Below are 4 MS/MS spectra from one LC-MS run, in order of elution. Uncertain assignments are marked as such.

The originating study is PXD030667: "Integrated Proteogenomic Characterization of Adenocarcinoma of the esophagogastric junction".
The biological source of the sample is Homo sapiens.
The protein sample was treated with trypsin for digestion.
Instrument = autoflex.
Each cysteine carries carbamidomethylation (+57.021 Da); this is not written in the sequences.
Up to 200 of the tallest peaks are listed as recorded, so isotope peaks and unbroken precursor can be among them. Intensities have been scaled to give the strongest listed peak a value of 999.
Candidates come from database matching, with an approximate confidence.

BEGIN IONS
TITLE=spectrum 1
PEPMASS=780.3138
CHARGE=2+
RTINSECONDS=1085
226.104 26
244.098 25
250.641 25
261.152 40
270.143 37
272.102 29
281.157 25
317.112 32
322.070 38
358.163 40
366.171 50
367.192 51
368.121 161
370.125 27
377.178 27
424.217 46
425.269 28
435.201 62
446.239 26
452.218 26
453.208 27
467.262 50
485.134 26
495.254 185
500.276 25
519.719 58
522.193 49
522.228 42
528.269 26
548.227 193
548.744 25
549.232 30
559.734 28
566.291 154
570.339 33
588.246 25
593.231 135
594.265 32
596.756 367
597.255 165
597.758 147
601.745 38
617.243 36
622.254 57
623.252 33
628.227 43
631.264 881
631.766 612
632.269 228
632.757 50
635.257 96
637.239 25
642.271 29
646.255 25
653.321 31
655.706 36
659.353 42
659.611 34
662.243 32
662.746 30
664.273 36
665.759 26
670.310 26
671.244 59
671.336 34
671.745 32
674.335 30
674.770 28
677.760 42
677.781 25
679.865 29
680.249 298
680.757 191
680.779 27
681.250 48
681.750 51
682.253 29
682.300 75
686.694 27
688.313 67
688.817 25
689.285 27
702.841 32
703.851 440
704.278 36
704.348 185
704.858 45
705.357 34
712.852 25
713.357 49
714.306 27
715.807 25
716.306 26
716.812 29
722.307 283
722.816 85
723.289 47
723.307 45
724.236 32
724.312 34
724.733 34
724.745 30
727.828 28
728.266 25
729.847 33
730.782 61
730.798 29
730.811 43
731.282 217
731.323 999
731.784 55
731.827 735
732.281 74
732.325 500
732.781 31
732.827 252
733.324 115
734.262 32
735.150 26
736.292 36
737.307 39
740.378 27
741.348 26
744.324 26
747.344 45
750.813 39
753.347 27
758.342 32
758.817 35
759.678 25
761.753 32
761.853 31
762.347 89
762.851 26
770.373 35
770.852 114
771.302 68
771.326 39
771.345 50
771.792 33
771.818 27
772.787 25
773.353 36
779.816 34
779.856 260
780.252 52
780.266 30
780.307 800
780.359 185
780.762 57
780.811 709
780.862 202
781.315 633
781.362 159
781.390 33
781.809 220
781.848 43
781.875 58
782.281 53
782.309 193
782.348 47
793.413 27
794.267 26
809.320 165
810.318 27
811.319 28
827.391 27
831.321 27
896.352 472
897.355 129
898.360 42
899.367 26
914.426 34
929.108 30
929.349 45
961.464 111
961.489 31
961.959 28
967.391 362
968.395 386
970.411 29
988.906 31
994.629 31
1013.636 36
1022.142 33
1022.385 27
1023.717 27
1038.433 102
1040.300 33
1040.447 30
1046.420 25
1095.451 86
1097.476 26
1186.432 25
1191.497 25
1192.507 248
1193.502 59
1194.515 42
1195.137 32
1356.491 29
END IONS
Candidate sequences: {"SLS(+79.97)PGAASSSSGDGDGK": "confident"}
Error: -1.1 ppm
Residues whose order the peaks leave open: S1-L2, G12-D15, G16-K17
Interpreted peaks: b3-H3PO4 at 270.14, b4-H3PO4 at 367.19, b3 at 368.12, b5-H3PO4 at 424.22, b6-H3PO4 at 495.25, y12++ at 519.72, b5 at 522.19, y6 at 548.23, y6 isotope at 549.23, b7-H3PO4 at 566.29, y14-NH3++ at 588.25, b6 at 593.23, y14++ at 596.76, y14++ isotope at 597.26, y14++ 2nd isotope at 597.76, y7-H2O at 617.24, y15-H3PO4++ at 631.26, y15-H3PO4++ isotope at 631.77, y15-H3PO4++ 2nd isotope at 632.27, y7 at 635.26, b7-H2O at 646.26, b8-H3PO4 at 653.32, b7 at 664.27, y15-H2O++ at 671.24, y15-H2O++ isotope at 671.75, y15++ at 680.25, y15++ isotope at 680.76, y8-H2O at 704.28, precursor-H3PO4++ at 731.32, precursor-H3PO4++ isotope at 731.83, precursor-H3PO4++ 2nd isotope at 732.33, precursor-H3PO4++ 3rd isotope at 732.83, precursor-H2O++ at 771.30, precursor-NH3++ at 771.79, precursor++ at 780.31, precursor++ isotope at 780.81, precursor++ 2nd isotope at 781.32, y9 at 809.32, y9 isotope at 810.32, b10-H3PO4 at 827.39, y10 at 896.35, y10 isotope at 897.36, y10 2nd isotope at 898.36, y10 3rd isotope at 899.37, b11-H3PO4 at 914.43, y11 at 967.39, y11 isotope at 968.40, y12 at 1038.43, y13 at 1095.45, y14 at 1192.51, y14 isotope at 1193.50, y14 2nd isotope at 1194.52, b15 at 1356.49

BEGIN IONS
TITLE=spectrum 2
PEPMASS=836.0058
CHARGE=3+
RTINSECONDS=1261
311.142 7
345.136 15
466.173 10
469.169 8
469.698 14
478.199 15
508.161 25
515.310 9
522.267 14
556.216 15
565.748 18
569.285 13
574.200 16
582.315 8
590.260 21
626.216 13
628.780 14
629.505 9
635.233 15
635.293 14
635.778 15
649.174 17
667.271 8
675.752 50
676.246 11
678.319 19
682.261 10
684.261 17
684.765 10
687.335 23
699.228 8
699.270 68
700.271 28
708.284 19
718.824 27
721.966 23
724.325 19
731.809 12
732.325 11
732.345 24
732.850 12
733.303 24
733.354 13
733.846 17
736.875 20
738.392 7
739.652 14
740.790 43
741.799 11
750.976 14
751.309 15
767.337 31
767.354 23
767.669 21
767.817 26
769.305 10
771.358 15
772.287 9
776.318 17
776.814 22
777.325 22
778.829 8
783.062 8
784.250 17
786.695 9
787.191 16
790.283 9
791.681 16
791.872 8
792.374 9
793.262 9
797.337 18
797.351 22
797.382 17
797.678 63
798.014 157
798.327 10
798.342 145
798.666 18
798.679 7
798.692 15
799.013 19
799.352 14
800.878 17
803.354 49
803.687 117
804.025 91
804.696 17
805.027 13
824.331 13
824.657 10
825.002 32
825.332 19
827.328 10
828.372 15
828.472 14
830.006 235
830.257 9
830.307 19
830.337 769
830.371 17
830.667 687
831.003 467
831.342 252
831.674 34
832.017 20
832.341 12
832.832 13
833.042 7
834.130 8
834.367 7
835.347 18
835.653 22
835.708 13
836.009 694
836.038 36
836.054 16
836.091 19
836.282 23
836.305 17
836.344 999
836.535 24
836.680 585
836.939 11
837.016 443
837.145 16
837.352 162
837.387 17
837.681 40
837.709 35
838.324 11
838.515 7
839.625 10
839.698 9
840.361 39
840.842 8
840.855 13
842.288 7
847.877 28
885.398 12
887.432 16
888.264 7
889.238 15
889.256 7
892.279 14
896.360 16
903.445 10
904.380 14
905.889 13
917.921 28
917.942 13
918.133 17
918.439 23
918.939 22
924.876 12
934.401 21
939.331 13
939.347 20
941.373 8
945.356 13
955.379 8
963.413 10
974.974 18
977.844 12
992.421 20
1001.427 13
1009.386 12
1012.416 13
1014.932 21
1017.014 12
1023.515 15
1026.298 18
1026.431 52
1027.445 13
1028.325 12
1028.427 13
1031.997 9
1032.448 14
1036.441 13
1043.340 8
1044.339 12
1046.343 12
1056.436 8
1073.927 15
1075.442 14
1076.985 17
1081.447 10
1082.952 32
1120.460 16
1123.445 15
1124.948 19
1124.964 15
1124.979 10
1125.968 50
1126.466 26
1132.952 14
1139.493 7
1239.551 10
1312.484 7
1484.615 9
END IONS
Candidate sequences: {"QESCS(+79.97)PHHPQVLAQQGSGSS(+79.97)PK": "leaning", "QESCS(+79.97)PHHPQVLAQQGSGS(+79.97)SPK": "doubtful", "QESCS(+79.97)PHHPQVLAQQGS(+79.97)GSSPK": "doubtful"}
Interpreted peaks, taking the likeliest candidate: b3 at 345.14, y9++ at 478.20, b5-H3PO4 at 574.20, b10-NH3++ at 626.22, b11-NH3++ at 675.75, b11++ at 684.26, b11++ isotope at 684.77, y7 at 699.27, y7 isotope at 700.27, b12-H2O++ at 731.81, y14++ at 732.35, y14++ isotope at 732.85, y14++ 2nd isotope at 733.35, b12++ at 740.79, b13-NH3++ at 767.82, b13++ at 776.32, b13++ isotope at 776.81, y15-H2O++ at 791.87, y15-NH3++ at 792.37, y15++ at 800.88, precursor-H3PO4+++ at 803.35, precursor-H3PO4+++ isotope at 803.69, precursor-H3PO4+++ 2nd isotope at 804.03, y8 at 827.33, precursor-H2O+++ at 830.01, precursor-NH3+++ at 830.34, precursor-NH3+++ isotope at 830.67, precursor-NH3+++ 2nd isotope at 831.00, precursor-NH3+++ 3rd isotope at 831.34, precursor+++ at 836.01, b14++ at 840.36, b14++ isotope at 840.86, b7-H2O at 888.26, b7-NH3 at 889.24, b15++ at 904.38, y17++ at 917.94, y17++ isotope at 918.44, y17++ 2nd isotope at 918.94, b8-H3PO4 at 945.36, y9 at 955.38, y18-H2O++ at 992.42, y18++ at 1001.43, y10-NH3 at 1009.39, b8-NH3 at 1026.30, y10 at 1026.43, y19-H3PO4++ at 1032.45, b8 at 1043.34, y19++ at 1081.45, b20-H3PO4++ at 1082.95, y20++ at 1124.96, y11 at 1139.49

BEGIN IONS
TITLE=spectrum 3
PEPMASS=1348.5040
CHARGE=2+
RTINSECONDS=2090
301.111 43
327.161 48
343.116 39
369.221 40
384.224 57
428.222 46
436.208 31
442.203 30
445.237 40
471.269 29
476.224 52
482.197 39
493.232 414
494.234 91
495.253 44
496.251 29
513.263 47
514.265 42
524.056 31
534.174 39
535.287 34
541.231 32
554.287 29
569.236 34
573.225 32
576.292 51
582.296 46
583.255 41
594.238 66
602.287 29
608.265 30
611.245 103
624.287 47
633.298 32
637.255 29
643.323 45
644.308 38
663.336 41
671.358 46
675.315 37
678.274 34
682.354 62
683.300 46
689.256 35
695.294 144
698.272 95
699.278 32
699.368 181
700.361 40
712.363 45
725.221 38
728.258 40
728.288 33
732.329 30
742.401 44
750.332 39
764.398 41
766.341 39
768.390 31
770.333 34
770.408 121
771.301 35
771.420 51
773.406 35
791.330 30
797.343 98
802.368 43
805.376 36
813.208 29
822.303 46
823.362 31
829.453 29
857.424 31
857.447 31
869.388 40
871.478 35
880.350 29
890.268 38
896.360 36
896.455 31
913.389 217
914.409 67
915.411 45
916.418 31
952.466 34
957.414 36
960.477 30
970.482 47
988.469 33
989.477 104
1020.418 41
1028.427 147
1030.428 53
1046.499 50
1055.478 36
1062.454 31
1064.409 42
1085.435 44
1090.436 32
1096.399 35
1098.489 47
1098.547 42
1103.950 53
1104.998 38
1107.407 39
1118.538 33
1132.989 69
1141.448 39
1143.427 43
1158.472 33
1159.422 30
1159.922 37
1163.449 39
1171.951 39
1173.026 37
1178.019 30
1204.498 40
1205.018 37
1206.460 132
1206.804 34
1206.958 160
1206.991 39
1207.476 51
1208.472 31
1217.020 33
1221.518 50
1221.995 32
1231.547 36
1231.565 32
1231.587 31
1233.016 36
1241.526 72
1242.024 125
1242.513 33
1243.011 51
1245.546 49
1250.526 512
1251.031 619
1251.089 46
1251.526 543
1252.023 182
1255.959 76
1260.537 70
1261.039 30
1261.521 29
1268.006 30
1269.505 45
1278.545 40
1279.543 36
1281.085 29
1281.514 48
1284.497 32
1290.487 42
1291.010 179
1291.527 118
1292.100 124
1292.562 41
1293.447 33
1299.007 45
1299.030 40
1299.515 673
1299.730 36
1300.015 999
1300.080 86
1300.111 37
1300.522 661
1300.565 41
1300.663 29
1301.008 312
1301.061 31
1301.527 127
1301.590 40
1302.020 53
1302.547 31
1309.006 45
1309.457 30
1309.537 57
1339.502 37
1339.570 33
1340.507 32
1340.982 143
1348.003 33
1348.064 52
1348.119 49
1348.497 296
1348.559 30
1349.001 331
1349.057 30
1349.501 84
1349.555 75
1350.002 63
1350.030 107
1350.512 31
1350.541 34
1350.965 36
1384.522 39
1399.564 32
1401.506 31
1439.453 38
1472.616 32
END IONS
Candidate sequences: {"SVS(+79.97)KESVASMGADS(+79.97)GDDFASDGSSSR": "leaning", "S(+79.97)VSKESVASMGADS(+79.97)GDDFASDGSSSR": "doubtful"}
Interpreted peaks, taking the likeliest candidate: b4-H3PO4 at 384.22, y4 at 436.21, b4 at 482.20, y5 at 493.23, y5 isotope at 494.23, b5-H3PO4 at 513.26, y6 at 608.27, b5 at 611.25, y7-NH3 at 678.27, y7 at 695.29, b6 at 698.27, b6 isotope at 699.28, b7-H3PO4 at 699.37, b15-H3PO4++ at 728.29, y8 at 766.34, b8-H3PO4 at 770.41, b7 at 797.34, y17-H3PO4++ at 822.30, b9-H3PO4 at 857.42, y9-NH3 at 896.36, y9 at 913.39, b10-H3PO4 at 988.47, y10 at 1028.43, y23-NH3++ at 1163.45, y23++ at 1171.95, y24-H3PO4++ at 1206.46, y24-H3PO4++ isotope at 1206.96, b13-H3PO4 at 1231.55, y13-H3PO4 at 1269.51, precursor-H3PO4++ at 1299.52, precursor-H3PO4++ isotope at 1300.02, precursor-H3PO4++ 2nd isotope at 1300.52, precursor-H2O++ at 1339.50, precursor++ at 1348.50, precursor++ isotope at 1349.00, precursor++ 2nd isotope at 1349.50, precursor++ 3rd isotope at 1350.00, y14-H3PO4 at 1384.52

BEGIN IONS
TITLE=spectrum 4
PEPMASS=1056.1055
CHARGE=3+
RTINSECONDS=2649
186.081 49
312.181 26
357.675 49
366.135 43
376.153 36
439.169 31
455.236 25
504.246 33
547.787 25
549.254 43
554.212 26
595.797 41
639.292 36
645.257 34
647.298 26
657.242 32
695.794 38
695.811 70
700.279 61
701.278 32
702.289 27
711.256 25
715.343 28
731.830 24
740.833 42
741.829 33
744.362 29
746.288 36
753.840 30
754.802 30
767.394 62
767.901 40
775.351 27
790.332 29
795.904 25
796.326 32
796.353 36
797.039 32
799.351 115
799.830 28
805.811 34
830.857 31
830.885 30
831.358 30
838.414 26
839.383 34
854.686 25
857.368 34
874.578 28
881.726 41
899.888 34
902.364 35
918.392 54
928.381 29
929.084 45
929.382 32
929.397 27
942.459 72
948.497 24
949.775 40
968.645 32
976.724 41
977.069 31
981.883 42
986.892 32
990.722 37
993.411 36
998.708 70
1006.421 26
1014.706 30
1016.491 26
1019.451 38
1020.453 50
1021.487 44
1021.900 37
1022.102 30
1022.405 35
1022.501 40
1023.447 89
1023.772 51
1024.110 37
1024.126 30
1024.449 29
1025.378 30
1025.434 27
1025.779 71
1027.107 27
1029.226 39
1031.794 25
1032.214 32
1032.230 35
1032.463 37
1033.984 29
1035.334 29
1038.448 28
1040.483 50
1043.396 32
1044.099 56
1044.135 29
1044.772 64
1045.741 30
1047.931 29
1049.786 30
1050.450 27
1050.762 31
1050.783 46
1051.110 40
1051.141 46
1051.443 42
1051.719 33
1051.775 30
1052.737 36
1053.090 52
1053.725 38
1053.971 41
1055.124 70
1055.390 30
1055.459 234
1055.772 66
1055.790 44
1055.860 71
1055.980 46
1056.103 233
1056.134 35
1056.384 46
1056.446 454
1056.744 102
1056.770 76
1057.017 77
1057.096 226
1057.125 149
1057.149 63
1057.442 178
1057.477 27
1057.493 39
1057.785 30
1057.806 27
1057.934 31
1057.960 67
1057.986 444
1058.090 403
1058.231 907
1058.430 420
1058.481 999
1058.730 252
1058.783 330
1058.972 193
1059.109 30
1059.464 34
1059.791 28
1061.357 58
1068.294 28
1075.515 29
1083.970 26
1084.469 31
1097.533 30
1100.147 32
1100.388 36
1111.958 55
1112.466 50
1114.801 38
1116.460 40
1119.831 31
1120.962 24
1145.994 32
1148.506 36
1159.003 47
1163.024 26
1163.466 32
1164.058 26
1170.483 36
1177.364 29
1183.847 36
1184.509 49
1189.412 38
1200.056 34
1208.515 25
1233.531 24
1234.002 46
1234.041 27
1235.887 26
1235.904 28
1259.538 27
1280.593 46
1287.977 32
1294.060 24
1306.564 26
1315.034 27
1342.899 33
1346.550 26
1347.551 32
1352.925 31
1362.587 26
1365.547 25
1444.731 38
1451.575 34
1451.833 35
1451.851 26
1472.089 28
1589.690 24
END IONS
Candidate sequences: {"NIIEATHM(+15.99)YDNAAEACSTTEEVFNS(+79.97)PR": "tentative"}
Interpreted peaks: y3 at 439.17, y4-H3PO4 at 455.24, y5 at 700.28, y5 isotope at 701.28, y6 at 799.35, b15++ at 830.86, b15++ isotope at 831.36, b16-NH3++ at 902.36, y7 at 928.38, y7 isotope at 929.38, y17++ at 981.88, precursor-H3PO4+++ at 1023.45, precursor-NH3+++ at 1050.45, precursor-NH3+++ isotope at 1050.78, precursor-NH3+++ 2nd isotope at 1051.11, precursor-NH3+++ 3rd isotope at 1051.44, precursor+++ at 1056.10, precursor+++ isotope at 1056.45, y19-H2O++ at 1111.96, y19-H2O++ isotope at 1112.47, y19++ at 1120.96, b21++ at 1184.51, b22++ at 1234.00, y10 at 1259.54, y11 at 1346.55, y11 isotope at 1347.55, b14 at 1589.69